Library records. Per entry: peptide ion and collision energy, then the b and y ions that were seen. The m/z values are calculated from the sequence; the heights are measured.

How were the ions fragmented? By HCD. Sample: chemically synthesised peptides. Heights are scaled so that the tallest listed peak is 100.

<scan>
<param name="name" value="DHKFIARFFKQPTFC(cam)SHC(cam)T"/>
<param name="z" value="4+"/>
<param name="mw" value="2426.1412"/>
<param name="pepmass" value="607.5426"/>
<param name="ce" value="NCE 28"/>
<MZ>120.066 253.093 280.096 381.188 406.147 417.155 473.595 504.187 505.197 505.945 528.257 539.628 581.811 588.651 633.971 641.994 645.859 664.218 671.005 682.994 709.888 716.691 725.692 811.286 912.334 1009.387</MZ>
<height>13.3 100.0 60.0 10.0 3.3 6.7 13.3 10.0 63.3 10.0 6.7 20.0 13.3 13.3 6.7 3.3 36.7 23.3 6.7 23.3 30.0 26.7 53.3 33.3 10.0 26.7</height>
<ion>"y1" "b2" "y2" "b3" "y6++" "y3" "b11+++" "y4" "y8++" "b12+++" "b4" "b13+++" "b9++" "b14+++" "y15+++" "b15+++" "b10++" "y5" "b16+++" "y16+++" "b11++" "b17+++" "y17+++" "y6" "y7" "y8"</ion>
</scan>

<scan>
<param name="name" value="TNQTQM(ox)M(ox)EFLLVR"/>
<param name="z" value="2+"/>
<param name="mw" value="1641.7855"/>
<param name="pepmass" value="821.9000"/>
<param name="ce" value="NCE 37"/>
<MZ>175.119 216.098 274.187 344.156 387.271 445.204 500.355 535.772 647.424 720.298 776.466 923.502 1198.596</MZ>
<height>100.0 68.8 62.4 31.2 92.5 9.7 62.4 3.2 89.3 3.2 62.4 29.0 4.3</height>
<ion>"y1" "b2" "y2" "b3" "y3" "b4" "y4" "y8++" "y5" "b6" "y6" "y7" "y9"</ion>
</scan>

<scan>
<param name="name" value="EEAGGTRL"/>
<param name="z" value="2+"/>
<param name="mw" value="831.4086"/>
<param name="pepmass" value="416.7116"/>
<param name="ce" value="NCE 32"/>
<MZ>132.102 252.150 259.092 287.669 288.203 389.251 446.272 503.294 574.331 703.373</MZ>
<height>2.0 1.0 9.0 2.0 4.0 9.0 31.0 100.0 79.0 5.0</height>
<ion>"y1" "y5++" "b2" "y6++" "y2" "y3" "y4" "y5" "y6" "y7"</ion>
</scan>

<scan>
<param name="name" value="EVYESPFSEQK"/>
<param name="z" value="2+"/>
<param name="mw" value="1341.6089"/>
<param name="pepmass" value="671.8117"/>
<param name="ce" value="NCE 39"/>
<MZ>147.113 229.118 275.171 368.187 392.182 404.214 411.703 491.246 521.224 638.314 735.367 822.399 951.442 1114.505</MZ>
<height>17.0 54.0 38.0 11.0 6.0 17.0 1.0 80.0 2.0 28.0 100.0 61.0 17.0 12.0</height>
<ion>"y1" "b2" "y2" "y6++" "b3" "y3" "y7++" "y4" "b4" "y5" "y6" "y7" "y8" "y9"</ion>
</scan>

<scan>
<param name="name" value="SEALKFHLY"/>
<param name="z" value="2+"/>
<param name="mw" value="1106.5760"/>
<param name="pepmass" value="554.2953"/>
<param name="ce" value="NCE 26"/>
<MZ>182.081 217.082 288.119 295.165 354.197 401.203 407.216 410.739 432.224 446.258 463.758 510.779 529.298 579.293 676.366 707.388 813.425 820.472 891.509 926.509 1020.551</MZ>
<height>12.0 78.0 61.0 42.0 1.0 15.0 74.0 4.0 16.0 64.0 87.0 14.0 3.0 24.0 8.0 44.0 100.0 34.0 67.0 9.0 1.0</height>
<ion>"y1" "b2" "b3" "y2" "y5++" "b4" "b7++" "y6++" "y3" "y7++" "b8++" "y8++" "b5" "y4" "b6" "y5" "b7" "y6" "y7" "b8" "y8"</ion>
</scan>

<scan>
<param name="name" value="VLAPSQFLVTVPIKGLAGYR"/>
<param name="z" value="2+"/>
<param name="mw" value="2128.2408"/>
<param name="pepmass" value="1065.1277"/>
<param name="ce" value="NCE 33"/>
<MZ>175.119 213.160 284.197 395.204 466.241 579.325 596.340 636.346 743.409 764.441 767.461 831.490 856.493 875.007 877.525 923.533 955.561 959.051 974.578 1056.609 1073.647 1174.694 1273.763 1386.847 1533.915 1661.974 1749.006 1846.058</MZ>
<height>5.0 18.0 5.0 4.0 4.0 3.0 4.0 10.0 8.0 7.0 2.0 1.0 4.0 3.0 2.0 21.0 2.0 9.0 100.0 2.0 25.0 68.0 46.0 33.0 23.0 4.0 4.0 6.0</height>
<ion>"y1" "b2" "b3" "y3" "y4" "y5" "b6" "y6" "b7" "y7" "y14++" "y15++" "b8" "y16++" "y8" "y17++" "b9" "y18++" "y9" "b10" "y10" "y11" "y12" "y13" "y14" "y15" "y16" "y17"</ion>
</scan>

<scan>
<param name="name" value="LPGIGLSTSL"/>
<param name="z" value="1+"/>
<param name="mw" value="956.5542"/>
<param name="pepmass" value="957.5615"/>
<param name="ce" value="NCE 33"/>
<MZ>211.144 219.134 268.166 320.182 381.250 407.214 438.271 551.355 577.319 638.387 690.403 739.435 747.425 826.467 844.477</MZ>
<height>25.0 10.0 85.0 8.0 18.0 8.0 96.0 23.0 7.0 9.0 8.0 10.0 5.0 14.0 100.0</height>
<ion>"b2" "y2" "b3" "y3" "b4" "y4" "b5" "b6" "y6" "b7" "y7" "b8" "y8" "b9" "y9"</ion>
</scan>

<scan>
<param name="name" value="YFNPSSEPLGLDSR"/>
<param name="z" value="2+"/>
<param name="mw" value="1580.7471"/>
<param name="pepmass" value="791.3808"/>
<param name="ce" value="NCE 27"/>
<MZ>175.119 262.151 311.139 377.178 379.214 425.182 490.262 522.235 547.283 579.293 609.267 636.315 660.367 757.420 825.341 886.463 973.495 1060.527 1157.580 1271.623</MZ>
<height>1.0 19.0 35.0 6.0 3.0 24.0 2.0 1.0 9.0 44.0 2.0 25.0 2.0 60.0 3.0 10.0 19.0 16.0 100.0 19.0</height>
<ion>"y1" "y2" "b2" "y3" "y7++" "b3" "y4" "b4" "y5" "y11++" "b5" "y12++" "y6" "y7" "b7" "y8" "y9" "y10" "y11" "y12"</ion>
</scan>

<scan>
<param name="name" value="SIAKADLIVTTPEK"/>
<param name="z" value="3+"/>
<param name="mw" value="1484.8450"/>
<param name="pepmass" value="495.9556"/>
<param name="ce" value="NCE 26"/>
<MZ>147.113 201.123 337.690 350.205 373.208 406.747 471.293 474.256 575.304 586.320 643.372 670.377 674.372 699.404 787.456 812.488 911.556 1015.567 1086.604</MZ>
<height>8.0 14.0 5.0 2.0 46.0 2.0 5.0 19.0 60.0 12.0 20.0 2.0 97.0 100.0 8.0 46.0 4.0 1.0 4.0</height>
<ion>"y1" "b2" "y6++" "b7++" "y3" "b8++" "b5" "y4" "y5" "b6" "y12++" "b13++" "y6" "b7" "y7" "b8" "b9" "y9" "y10"</ion>
</scan>

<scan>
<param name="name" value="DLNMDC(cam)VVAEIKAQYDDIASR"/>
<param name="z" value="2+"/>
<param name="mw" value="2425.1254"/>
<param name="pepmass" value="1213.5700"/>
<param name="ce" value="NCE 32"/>
<MZ>175.119 229.118 262.151 333.188 343.161 446.272 474.202 561.299 589.229 640.336 676.326 749.259 789.910 839.389 848.328 919.459 947.396 967.448 976.973 1018.433 1038.485 1042.493 1047.479 1099.514 1147.476 1156.057 1166.580 1260.560 1279.664 1408.707 1459.692 1479.744 1578.812 1587.750 1677.881 1837.911 1865.841 1952.938 1980.868</MZ>
<height>13.0 15.0 10.0 22.0 48.0 61.0 20.0 46.0 25.0 3.0 19.0 25.0 9.0 30.0 24.0 33.0 18.0 35.0 9.0 9.0 94.0 12.0 2.0 14.0 12.0 13.0 92.0 4.0 62.0 55.0 5.0 100.0 71.0 5.0 17.0 8.0 3.0 6.0 5.0</height>
<ion>"y1" "b2" "y2" "y3" "b3" "y4" "b4" "y5" "b5" "y11++" "y6" "b6" "y14++" "y7" "b7" "y16++" "b8" "y8" "y17++" "b9" "y9" "y18++" "b18++" "y19++" "b10" "y20++" "y10" "b11" "y11" "y12" "b13" "y13" "y14" "b14" "y15" "y16" "b16" "y17" "b17"</ion>
</scan>